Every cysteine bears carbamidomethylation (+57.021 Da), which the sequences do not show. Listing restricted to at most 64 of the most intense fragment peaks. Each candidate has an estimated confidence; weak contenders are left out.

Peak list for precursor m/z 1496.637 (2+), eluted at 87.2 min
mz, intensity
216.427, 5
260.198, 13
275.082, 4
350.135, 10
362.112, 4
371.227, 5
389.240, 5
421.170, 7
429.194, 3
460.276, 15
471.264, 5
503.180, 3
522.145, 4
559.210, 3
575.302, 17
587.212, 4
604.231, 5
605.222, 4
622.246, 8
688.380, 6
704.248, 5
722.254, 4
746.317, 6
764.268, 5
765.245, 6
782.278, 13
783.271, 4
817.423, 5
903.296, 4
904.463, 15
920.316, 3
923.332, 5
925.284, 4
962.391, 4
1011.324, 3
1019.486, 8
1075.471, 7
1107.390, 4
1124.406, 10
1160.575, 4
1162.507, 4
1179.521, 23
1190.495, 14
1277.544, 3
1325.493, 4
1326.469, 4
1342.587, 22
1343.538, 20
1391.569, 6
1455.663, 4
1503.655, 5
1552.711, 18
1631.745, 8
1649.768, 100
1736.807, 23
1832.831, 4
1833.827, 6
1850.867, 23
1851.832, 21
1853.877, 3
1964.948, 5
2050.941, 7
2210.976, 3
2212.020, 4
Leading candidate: SDFASNCCSINSPPLYCDSEIDAELK
How sure: near certain, 99%
Modified residues: only the fixed ones; Chemical formula: C124H190N32O48S3; Monoisotopic mass: 2991.2572 Da; Source protein: Vitamin D-binding protein (GC, P02774); Position in protein: 446-471; Species: Homo sapiens; Precursor neutral mass: 2991.259 Da; Peptide ends: one end was not made by the enzyme; Residues the ladder does not order: S1-F3, S5-N6, S9-I10, L25-K26
Peak labels: 260.198 -> y2; 389.240 -> y3; 460.276 -> y4; 575.302 -> y5; 688.380 -> y6; 817.423 -> y7; 904.463 -> y8; 1019.486 -> y9; 1179.521 -> y10; 1342.587 -> y11; 1455.663 -> y12; 1552.711 -> y13; 1649.768 -> y14; 1736.807 -> y15; 1850.867 -> y16; 2050.941 -> y18; 2210.976 -> y19; 350.135 -> b3; 421.170 -> b4; 622.246 -> b6; 782.278 -> b7; 371.227 -> y3-H2O; 1162.507 -> y10-NH3; 1631.745 -> y14-H2O; 1832.831 -> y16-H2O; 1833.827 -> y16-NH3; 1277.544 -> y22-H2O++; 604.231 -> b6-H2O; 605.222 -> b6-NH3; 764.268 -> b7-H2O; 765.245 -> b7-NH3; 925.284 -> b8-NH3; 1011.324 -> b9-H2O; 1124.406 -> b10-H2O; 1325.493 -> b12-H2O; 1326.469 -> b12-NH3; 275.082 -> int(NC); 362.112 -> int(SNC); 429.194 -> int(EIDA); 522.145 -> int(SNCC); 746.317 -> int(PPLYCD)

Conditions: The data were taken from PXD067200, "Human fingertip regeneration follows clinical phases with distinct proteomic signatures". The sample originates from Homo sapiens. Digestion was done with trypsin. Instrument used: Q Exactive HF.